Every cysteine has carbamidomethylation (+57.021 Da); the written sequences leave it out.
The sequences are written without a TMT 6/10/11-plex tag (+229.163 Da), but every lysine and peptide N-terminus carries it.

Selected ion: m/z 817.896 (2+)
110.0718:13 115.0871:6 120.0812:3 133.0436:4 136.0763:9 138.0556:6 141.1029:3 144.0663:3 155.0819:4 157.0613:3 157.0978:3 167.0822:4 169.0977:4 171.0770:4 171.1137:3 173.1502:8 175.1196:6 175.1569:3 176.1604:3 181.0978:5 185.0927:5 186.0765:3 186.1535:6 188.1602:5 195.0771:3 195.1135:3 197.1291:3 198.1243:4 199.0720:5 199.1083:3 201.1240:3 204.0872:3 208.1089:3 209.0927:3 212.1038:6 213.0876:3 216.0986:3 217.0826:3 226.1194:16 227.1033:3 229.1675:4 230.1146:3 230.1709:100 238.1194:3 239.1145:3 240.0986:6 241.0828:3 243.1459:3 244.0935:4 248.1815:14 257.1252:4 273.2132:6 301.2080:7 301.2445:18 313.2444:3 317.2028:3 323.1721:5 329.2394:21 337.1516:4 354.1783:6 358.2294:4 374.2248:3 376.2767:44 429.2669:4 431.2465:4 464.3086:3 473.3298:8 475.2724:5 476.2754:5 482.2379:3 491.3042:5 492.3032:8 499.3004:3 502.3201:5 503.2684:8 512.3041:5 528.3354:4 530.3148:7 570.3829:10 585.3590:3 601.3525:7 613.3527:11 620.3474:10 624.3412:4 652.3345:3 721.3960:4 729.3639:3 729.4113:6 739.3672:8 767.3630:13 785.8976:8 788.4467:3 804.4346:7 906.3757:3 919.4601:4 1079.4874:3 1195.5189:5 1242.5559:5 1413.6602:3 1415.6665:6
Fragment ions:
m/z 133.04: immonium C(cam)
m/z 136.08: immonium Y
m/z 230.17: cleaved tag
m/z 301.24: a(1)
m/z 329.24: b(1)
m/z 376.28: y(1)
m/z 464.31: a(2)
m/z 491.30: y(2)
m/z 492.30: b(2)
m/z 620.35: y(3)
m/z 624.34: a(3)
m/z 652.33: b(3)
m/z 721.40: y(4)
m/z 739.37: a(4)
m/z 767.36: b(4)
m/z 785.90: parent-CH4SO^2
m/z 804.43: y(5)-CH4SO
m/z 919.46: y(6)-CH4SO
m/z 1079.49: y(7)-CH4SO
m/z 1195.52: b(8)-CH4SO
m/z 1242.56: y(8)-CH4SO
Rank 1: VYCN[+0.9840]M[+15.9949]TEDK
Match probability: 0.99
Other candidates: none found
Modifications: deamidation on N4 and oxidation on M5 | Share of listed intensity explained: 43% | Source protein: Contactin-associated protein-like 2 (Cntnap2, Q9CPW0) | Position in protein: 627-635 | Species: Mus musculus | Neutral mass: 1633.777 Da | Order not shown by the fragments: none

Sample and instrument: The biological material was derived from Mus musculus. Conditions of this sample: strain: C57BL/6J; material: pancreatic islets.